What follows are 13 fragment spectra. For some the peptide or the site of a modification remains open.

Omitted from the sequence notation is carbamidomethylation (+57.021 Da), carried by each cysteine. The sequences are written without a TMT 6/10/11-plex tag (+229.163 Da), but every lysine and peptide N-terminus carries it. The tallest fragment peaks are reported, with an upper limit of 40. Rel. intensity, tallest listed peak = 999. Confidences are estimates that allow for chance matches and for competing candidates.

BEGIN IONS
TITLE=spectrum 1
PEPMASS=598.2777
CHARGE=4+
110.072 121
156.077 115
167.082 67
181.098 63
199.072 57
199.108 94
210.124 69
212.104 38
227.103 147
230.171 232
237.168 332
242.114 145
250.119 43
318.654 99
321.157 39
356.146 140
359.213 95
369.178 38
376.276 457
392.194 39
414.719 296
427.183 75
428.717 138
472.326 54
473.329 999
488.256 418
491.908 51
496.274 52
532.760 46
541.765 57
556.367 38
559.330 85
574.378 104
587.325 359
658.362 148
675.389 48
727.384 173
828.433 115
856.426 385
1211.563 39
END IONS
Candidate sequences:
- EEVAS[+79.9663]EPEEAAS[+79.9663]PTTPK (confidence 0.95)
Molecular formula: C90[13C]8H160N20[15N]2O42P2
Precursor error: +3.0 ppm
Assignments: y1+ = 376.276, y2+ = 473.329, y2++ = 237.168, y3+ = 574.378, b1+ = 359.213, b2+ = 488.256, b3+ = 587.325, b4+ = 658.362, y3-H2O+ = 556.367, b5-H3PO4+ = 727.384, b6-H3PO4+ = 856.426, b9-H3PO4+ = 1211.563, a3+ = 559.330, internal PT-H2O = 181.098, internal PT = 199.108, internal EP = 227.103, internal EPE = 356.146, internal PEEA = 427.183, intact tag = 230.171

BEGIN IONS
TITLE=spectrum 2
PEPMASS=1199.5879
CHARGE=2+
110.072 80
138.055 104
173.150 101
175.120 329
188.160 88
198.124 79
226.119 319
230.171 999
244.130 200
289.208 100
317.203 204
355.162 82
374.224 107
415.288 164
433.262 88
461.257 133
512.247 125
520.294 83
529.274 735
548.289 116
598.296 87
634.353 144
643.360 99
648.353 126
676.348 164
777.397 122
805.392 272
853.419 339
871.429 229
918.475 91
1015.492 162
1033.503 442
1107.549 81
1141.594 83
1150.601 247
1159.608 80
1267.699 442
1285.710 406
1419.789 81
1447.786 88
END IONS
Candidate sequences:
- SGSSQELDGKPSAS[+79.9663]PQER (confidence 0.98)
Molecular formula: C90[13C]8H163N26[15N]2O39P
Precursor error: +1.4 ppm
Assignments: y1+ = 175.120, y4+ = 529.274, b1+ = 317.203, b2+ = 374.224, b3+ = 461.257, b4+ = 548.289, b5+ = 676.348, b6+ = 805.392, b7+ = 918.475, b8+ = 1033.503, b10+ = 1447.786, y4-NH3+ = 512.247, y5-H3PO4+ = 598.296, y8-H3PO4+ = 853.419, y10-H3PO4+ = 1267.699, y10-H3PO4++ = 634.353, b8-H2O+ = 1015.492, a1+ = 289.208, a3+ = 433.262, a4+ = 520.294, a5+ = 648.353, a6+ = 777.397, a10+ = 1419.789, p-H3PO4++ = 1150.601, internal PQ-CO = 198.124, internal PQ = 226.119, internal PQE = 355.162, internal GK = 415.288, intact tag = 230.171

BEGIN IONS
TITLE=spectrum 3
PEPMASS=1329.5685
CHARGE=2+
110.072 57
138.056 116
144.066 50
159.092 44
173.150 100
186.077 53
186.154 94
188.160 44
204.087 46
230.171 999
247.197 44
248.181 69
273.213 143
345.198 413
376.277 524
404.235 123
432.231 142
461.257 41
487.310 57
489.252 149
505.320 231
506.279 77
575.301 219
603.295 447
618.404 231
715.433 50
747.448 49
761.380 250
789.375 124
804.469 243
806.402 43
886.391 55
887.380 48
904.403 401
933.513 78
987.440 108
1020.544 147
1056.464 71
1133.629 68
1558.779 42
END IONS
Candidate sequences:
- DSGNWDT[+79.9663]S[+79.9663]GSELSEGELEK (confidence 0.35)
- DSGNWDTS[+79.9663]GS[+79.9663]ELSEGELEK (confidence 0.35)
- DSGNWDT[+79.9663]SGS[+79.9663]ELSEGELEK (confidence 0.30)
Positional isomers that this scan does not fully resolve.
Assignments for the first candidate: y1+ = 376.277, y2+ = 505.320, y3+ = 618.404, y4+ = 747.448, y5+ = 804.469, y6+ = 933.513, y7+ = 1020.544, y8+ = 1133.629, b1+ = 345.198, b2+ = 432.231, b3+ = 489.252, b4+ = 603.295, b5+ = 789.375, b6+ = 904.403, y2-H2O+ = 487.310, b6-H2O+ = 886.391, b6-NH3+ = 887.380, b7-H3PO4+ = 987.440, a2+ = 404.235, a3+ = 461.257, a4+ = 575.301, a5+ = 761.380, imm W = 159.092, intact tag = 230.171

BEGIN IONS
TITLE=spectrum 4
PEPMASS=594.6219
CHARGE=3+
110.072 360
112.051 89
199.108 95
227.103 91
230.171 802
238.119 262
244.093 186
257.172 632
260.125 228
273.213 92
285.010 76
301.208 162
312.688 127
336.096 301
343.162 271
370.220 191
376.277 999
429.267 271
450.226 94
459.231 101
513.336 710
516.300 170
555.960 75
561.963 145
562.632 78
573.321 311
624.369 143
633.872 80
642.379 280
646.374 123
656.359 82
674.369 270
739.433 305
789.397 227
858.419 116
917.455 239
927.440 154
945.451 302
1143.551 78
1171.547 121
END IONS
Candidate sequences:
- AQSGTDSS[+79.9663]PEHK (confidence 0.55)
- AQSGTDS[+79.9663]SPEHK (confidence 0.45)
Positional isomers that this scan does not fully resolve.
Assignments for the first candidate: y1+ = 376.277, y2+ = 513.336, y2++ = 257.172, y3+ = 642.379, y4+ = 739.433, y4++ = 370.220, b1+ = 301.208, b2+ = 429.267, b3+ = 516.300, b4+ = 573.321, b5+ = 674.369, b6+ = 789.397, y3-H2O+ = 624.369, y3-H2O++ = 312.688, b5-H2O+ = 656.359, b7-H2O+ = 858.419, b8-H3PO4+ = 945.451, b10-H3PO4+ = 1171.547, a1+ = 273.213, a5+ = 646.374, p-H3PO4+++ = 561.963, internal PE-CO = 199.108, internal PE = 227.103, imm H = 110.072, intact tag = 230.171

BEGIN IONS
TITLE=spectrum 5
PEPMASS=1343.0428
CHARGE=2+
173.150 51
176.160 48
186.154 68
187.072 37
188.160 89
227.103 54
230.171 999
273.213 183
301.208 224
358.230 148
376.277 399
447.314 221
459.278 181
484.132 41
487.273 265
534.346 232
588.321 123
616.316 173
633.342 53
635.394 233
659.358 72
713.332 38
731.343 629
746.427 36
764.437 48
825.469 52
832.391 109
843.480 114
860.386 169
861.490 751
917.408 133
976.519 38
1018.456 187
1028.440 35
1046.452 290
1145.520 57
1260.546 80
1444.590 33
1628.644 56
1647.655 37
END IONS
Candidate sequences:
- AGEEDEGEVDS[+79.9663]DS[+79.9663]DPETSAK (confidence 0.99)
Molecular formula: C96[13C]8H165N23[15N]2O53P2
Precursor error: +1.5 ppm
Assignments: y1+ = 376.277, y2+ = 447.314, y3+ = 534.346, y4+ = 635.394, y5+ = 764.437, y6+ = 861.490, y7+ = 976.519, b1+ = 301.208, b2+ = 358.230, b3+ = 487.273, b4+ = 616.316, b5+ = 731.343, b6+ = 860.386, b7+ = 917.408, b8+ = 1046.452, b9+ = 1145.520, b10+ = 1260.546, y5-H2O+ = 746.427, y6-H2O+ = 843.480, b5-H2O+ = 713.332, b8-H2O+ = 1028.440, b12-H3PO4+ = 1444.590, a1+ = 273.213, a3+ = 459.278, a4+ = 588.321, a6+ = 832.391, a8+ = 1018.456, internal GE = 187.072, internal PE = 227.103, intact tag = 230.171

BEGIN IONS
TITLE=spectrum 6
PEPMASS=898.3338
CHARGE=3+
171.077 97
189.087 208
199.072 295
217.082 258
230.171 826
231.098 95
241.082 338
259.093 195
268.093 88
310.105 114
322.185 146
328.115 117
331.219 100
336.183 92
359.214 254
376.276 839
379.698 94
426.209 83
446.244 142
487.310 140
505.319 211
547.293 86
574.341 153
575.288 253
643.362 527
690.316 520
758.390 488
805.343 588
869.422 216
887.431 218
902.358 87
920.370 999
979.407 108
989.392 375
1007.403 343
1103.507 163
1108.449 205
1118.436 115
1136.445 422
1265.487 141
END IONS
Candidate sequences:
- ESEDDDSEEESEEDS[+79.9663]S[+79.9663]EK (confidence 0.80)
- ESEDDDSEEES[+79.9663]EEDSS[+79.9663]EK (confidence 0.20)
Positional isomers that this scan does not fully resolve.
Assignments for the first candidate: y1+ = 376.276, y2+ = 505.319, b1+ = 359.214, b2+ = 446.244, b3+ = 575.288, b4+ = 690.316, b5+ = 805.343, b6+ = 920.370, b7+ = 1007.403, b8+ = 1136.445, b9+ = 1265.487, y2-H2O+ = 487.310, y3-H3PO4+ = 574.341, b6-H2O+ = 902.358, b7-H2O+ = 989.392, b8-H2O+ = 1118.436, a1+ = 331.219, a3+ = 547.293, a7+ = 979.407, a8+ = 1108.449, internal SE-CO = 189.087, internal SE-H2O = 199.072, internal SE = 217.082, internal EE-CO = 231.098, internal EE-H2O = 241.082, internal EE = 259.093, intact tag = 230.171

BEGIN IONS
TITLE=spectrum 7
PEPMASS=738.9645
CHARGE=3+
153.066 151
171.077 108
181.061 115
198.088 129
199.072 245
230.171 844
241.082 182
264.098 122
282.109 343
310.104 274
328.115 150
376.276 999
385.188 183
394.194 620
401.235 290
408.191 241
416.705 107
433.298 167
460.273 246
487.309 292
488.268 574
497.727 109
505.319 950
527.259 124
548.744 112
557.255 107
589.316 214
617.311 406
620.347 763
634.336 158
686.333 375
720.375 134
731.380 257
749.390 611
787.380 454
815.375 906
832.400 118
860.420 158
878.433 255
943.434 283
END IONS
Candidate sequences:
- GGGSES[+79.9663]EQS[+79.9663]EEEDEK (confidence 0.99)
Molecular formula: C76[13C]8H135N19[15N]2O44P2
Precursor error: +2.7 ppm
Assignments: y1+ = 376.276, y2+ = 505.319, y3+ = 620.347, y4+ = 749.390, y5+ = 878.433, b3+ = 401.235, b4+ = 488.268, b5+ = 617.311, y2-H2O+ = 487.309, y4-H2O+ = 731.380, y5-H2O+ = 860.420, b6-H3PO4+ = 686.333, b7-H3PO4+ = 815.375, b8-H3PO4+ = 943.434, a4+ = 460.273, a5+ = 589.316, intact tag = 230.171

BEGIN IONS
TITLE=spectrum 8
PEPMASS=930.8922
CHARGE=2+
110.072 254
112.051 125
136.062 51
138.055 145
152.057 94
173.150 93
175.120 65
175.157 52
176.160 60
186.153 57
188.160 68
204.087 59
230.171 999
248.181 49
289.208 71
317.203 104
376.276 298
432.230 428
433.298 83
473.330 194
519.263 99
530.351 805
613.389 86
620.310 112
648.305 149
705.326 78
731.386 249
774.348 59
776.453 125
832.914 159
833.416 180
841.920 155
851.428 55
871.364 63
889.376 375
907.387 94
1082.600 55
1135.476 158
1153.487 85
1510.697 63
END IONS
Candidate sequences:
- SDSEGS[+79.9663]DYT[+79.9663]PGK (confidence 0.98)
Molecular formula: C66[13C]8H117N15[15N]2O34P2
Precursor error: +3.5 ppm
Assignments: y1+ = 376.276, y2+ = 433.298, y3+ = 530.351, b1+ = 317.203, b2+ = 432.230, b3+ = 519.263, b4+ = 648.305, b5+ = 705.326, y4-H3PO4+ = 613.389, y5-H3PO4+ = 776.453, b6-H3PO4+ = 774.348, b7-H3PO4+ = 889.376, a1+ = 289.208, a4+ = 620.310, intact tag = 230.171

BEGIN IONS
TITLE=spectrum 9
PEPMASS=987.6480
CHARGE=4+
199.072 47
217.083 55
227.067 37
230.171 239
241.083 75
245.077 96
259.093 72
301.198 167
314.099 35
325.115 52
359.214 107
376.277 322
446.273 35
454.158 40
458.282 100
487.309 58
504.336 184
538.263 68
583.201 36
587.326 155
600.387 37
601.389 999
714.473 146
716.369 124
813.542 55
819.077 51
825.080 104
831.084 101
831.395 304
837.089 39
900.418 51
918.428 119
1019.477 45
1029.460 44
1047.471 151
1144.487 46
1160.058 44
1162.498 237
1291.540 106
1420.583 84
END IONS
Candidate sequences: not identified

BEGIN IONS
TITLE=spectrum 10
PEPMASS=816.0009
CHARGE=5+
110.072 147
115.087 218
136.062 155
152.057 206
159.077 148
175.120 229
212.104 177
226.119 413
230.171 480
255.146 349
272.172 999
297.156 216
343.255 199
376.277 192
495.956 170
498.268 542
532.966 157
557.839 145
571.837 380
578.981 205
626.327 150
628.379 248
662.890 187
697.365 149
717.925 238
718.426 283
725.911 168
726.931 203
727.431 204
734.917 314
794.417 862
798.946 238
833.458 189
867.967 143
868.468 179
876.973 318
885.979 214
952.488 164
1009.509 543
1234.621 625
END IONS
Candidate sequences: none found

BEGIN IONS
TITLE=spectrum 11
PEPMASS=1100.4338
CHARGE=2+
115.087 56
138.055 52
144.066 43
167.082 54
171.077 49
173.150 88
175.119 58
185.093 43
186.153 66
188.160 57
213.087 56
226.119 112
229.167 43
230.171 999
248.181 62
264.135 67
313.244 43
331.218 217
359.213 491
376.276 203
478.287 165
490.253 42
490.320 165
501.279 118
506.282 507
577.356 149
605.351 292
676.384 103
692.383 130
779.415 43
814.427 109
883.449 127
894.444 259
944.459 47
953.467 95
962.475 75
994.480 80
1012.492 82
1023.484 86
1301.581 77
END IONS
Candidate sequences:
- EFVSSDES[+79.9663]S[+79.9663]S[+79.9663]GENK (confidence 0.99)
Molecular formula: C76[13C]8H135N18[15N]2O42P3
Precursor error: +3.0 ppm
Assignments: y1+ = 376.276, y2+ = 490.320, y4+ = 676.384, b1+ = 359.213, b2+ = 506.282, b3+ = 605.351, b4+ = 692.383, b5+ = 779.415, b6+ = 894.444, b7+ = 1023.484, a1+ = 331.218, a2+ = 478.287, a3+ = 577.356, intact tag = 230.171

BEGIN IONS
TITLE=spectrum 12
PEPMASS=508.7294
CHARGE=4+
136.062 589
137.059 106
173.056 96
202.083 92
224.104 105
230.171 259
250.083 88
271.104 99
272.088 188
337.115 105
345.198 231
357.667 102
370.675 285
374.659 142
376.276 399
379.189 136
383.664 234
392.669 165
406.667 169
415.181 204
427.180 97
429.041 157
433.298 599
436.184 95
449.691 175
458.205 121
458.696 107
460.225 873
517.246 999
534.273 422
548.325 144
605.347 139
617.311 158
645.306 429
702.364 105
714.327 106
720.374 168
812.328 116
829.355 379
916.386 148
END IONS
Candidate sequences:
- DDGQS[+79.9663]DSQAVDGDGK (confidence 0.95)
Molecular formula: C72[13C]8H129N20[15N]2O37P
Precursor error: +2.4 ppm
Assignments: y1+ = 376.276, y2+ = 433.298, y3+ = 548.325, y4+ = 605.347, y5+ = 720.374, b1+ = 345.198, b2+ = 460.225, b3+ = 517.246, b4+ = 645.306, y5-H2O+ = 702.364, b5-H3PO4+ = 714.327, b6-H3PO4+ = 829.355, b7-H3PO4+ = 916.386, a4+ = 617.311, internal DG = 173.056, intact tag = 230.171

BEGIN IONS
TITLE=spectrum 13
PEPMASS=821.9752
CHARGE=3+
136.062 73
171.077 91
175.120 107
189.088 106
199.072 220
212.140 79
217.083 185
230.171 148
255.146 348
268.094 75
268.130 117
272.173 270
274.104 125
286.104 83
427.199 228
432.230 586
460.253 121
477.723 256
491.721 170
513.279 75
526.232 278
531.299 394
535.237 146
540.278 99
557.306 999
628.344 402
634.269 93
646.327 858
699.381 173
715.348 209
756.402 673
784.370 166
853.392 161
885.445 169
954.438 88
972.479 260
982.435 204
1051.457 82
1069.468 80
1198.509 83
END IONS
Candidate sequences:
- SDVDS[+79.9663]S[+79.9663]SES[+79.9663]ESEGAAPSTPR (confidence 0.25)
- SDVDS[+79.9663]SS[+79.9663]ES[+79.9663]ESEGAAPSTPR (confidence 0.25)
- SDVDS[+79.9663]S[+79.9663]S[+79.9663]ESESEGAAPSTPR (confidence 0.20)
- SDVDSS[+79.9663]S[+79.9663]ES[+79.9663]ESEGAAPSTPR (confidence 0.15)
Positional isomers that this scan does not fully resolve.
Assignments for the first candidate: y1+ = 175.120, y2+ = 272.173, y4+ = 460.253, y5+ = 557.306, y6+ = 628.344, y7+ = 699.381, y8+ = 756.402, y9+ = 885.445, y10+ = 972.479, b2+ = 432.230, b3+ = 531.299, b4+ = 646.327, y2-NH3+ = 255.146, y5-NH3+ = 540.278, b5-H3PO4+ = 715.348, internal ST-H2O = 171.077, internal ST = 189.088, internal SE-H2O = 199.072, internal SE = 217.083, internal SEG = 274.104, intact tag = 230.171

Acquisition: This one is from Mus musculus. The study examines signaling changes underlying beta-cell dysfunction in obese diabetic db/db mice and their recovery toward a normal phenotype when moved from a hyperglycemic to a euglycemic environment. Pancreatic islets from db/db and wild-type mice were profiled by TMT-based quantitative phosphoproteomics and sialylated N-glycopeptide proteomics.